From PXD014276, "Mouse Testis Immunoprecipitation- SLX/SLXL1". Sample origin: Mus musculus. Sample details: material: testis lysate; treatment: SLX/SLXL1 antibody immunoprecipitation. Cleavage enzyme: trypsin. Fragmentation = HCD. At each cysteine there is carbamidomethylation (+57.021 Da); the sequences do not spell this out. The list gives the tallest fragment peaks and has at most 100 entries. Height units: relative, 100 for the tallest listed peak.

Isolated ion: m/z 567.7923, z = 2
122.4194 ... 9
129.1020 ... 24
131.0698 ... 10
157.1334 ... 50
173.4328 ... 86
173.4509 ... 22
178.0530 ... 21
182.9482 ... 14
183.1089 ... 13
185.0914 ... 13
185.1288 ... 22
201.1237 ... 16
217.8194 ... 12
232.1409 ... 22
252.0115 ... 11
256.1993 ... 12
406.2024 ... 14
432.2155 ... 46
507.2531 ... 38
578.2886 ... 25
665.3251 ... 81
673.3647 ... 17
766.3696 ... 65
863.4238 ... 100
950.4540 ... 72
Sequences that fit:
1. AISPTSATSSGR [99%]
PTMs: none
Elemental formula: C45H79N15O19
Precursor mass error: +2.1 ppm
Backbone bonds with an ion: 8 of 11
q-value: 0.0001
Protein: Unconventional myosin-Va (Myo5a, Q99104)
Organism: Mus musculus
Precursor neutral mass: 1133.570 Da
Stretches of unproven order: A1-I2, G11-R12
Fragment matches:
157.1334 → a2+
185.0914 → internal SP
185.1288 → b2+
201.1237 → internal IS
232.1409 → y2+
406.2024 → y4+
432.2155 → y9++
507.2531 → y5+
578.2886 → y6+
665.3251 → y7+
766.3696 → y8+
863.4238 → y9+
950.4540 → y10+